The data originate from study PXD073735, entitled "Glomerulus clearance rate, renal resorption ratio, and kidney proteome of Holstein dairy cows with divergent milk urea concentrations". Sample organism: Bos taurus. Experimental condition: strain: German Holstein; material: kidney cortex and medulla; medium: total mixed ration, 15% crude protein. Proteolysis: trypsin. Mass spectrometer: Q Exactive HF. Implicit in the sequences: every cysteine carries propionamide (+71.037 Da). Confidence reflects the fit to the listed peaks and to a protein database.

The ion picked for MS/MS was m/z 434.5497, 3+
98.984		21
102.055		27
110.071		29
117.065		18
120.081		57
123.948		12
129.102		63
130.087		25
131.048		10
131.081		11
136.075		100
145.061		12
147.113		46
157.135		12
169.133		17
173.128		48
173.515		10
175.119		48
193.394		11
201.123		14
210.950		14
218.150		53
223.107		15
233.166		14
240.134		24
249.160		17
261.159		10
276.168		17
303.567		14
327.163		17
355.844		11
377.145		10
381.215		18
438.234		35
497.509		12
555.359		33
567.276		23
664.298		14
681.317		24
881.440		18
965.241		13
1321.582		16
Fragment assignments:
147.113 → y1 +K
218.150 → y2 +A
381.215 → y3 +Y
438.234 → y4 +G
567.276 → y5 +E
681.317 → y6 +N
881.440 → y8 +SL
145.061 → b2 +GS
129.102 → y1-18
130.087 → y1-17
201.123 → y2-17
664.298 → y6-17
240.134 → b3-18
117.065 → a2
102.055 → E immonium
136.075 → Y immonium
Call: GSIYSLNEGYAK (almost certain, 99%)
Modified residues: none
Monoisotopic mass: 1300.6299 Da
Explained intensity: 51%
Bond coverage: 8 of 11
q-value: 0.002
Neutral mass: 1300.627 Da
Residues whose order the peaks leave open: G1-S2, I3-Y4, S5-L6